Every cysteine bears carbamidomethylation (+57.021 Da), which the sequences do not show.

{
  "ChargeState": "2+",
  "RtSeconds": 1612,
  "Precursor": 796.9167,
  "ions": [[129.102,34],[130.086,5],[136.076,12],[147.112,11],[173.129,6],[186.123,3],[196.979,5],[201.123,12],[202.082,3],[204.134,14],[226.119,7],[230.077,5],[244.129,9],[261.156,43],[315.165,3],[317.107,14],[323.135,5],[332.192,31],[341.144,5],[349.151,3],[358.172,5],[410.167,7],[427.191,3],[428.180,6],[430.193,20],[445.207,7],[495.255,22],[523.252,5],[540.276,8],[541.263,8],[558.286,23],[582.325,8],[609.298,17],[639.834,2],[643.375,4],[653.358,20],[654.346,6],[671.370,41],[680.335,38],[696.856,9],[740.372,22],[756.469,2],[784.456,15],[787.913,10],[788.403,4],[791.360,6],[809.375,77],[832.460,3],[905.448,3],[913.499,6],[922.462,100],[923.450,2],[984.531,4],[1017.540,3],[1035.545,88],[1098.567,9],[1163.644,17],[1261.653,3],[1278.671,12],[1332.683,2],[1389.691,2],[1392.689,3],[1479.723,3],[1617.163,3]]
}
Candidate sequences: {"ISNDKLIEANYAGGK": "99%"}
Formula: C69H113N19O24
Monoisotopic mass: 1591.8206 Da
Share of listed intensity explained: 94%
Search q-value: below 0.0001
Protein: DNA topoisomerase 2 (SMACR_01010, A0A8S8ZW60)
Organism: Sordaria macrospora
Measured neutral mass: 1591.819 Da
Residues whose order the peaks leave open: none
Interpreted peaks: 922.462 (y9), 1035.545 (y10), 809.375 (y8), 261.156 (y3), 671.370 (b6), 680.335 (y7), 129.102 (y1-H2O), 332.192 (y4), 558.286 (b5), 740.372 (y14^2+), 495.255 (y5), 430.193 (b4), 653.358 (b6-H2O), 609.298 (y6), 1163.644 (y11), 784.456 (b7), 204.134 (y2), 317.107 (internal-SND), 1278.671 (y12), 136.076 (Imm-Y), 201.123 (b2), 147.112 (y1), 787.913 (parent-H2O^2+), 244.129 (y3-NH3), 1098.567 (b10), 696.856 (y13^2+), 541.263 (b5-NH3), 540.276 (b5-H2O), 582.325 (y11^2+), 445.207 (internal-SNDK), 791.360 (y8-H2O), 913.499 (b8), 173.129 (a2), 654.346 (b6-NH3), 230.077 (internal-ND), 130.086 (y1-NH3), 358.172 (internal-NDK), 788.403 (parent-NH3^2+), 984.531 (b9), 643.375 (a6), 186.123 (y2-H2O), 1261.653 (b11), 1479.723 (y14), 202.082 (internal-SN), 315.165 (b3), 349.151 (internal-ANY), 905.448 (y9-NH3), 1017.540 (y10-H2O), 1389.691 (b13), 639.834 (y12^2+), 1332.683 (b12)

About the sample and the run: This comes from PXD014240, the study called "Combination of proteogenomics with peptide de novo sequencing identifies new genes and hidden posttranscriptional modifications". Sample origin: Sordaria macrospora. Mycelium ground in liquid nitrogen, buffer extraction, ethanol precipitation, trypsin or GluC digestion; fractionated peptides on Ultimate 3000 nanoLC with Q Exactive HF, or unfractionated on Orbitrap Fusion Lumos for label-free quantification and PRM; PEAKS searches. Sample details: strain: R19027 (wild type); genotype: wild type; genome: PRJNA391581; material: mycelium; time: 7 days; medium: BMM liquid medium; method: trypsin digestion, pH 8. The sample was digested using trypsin.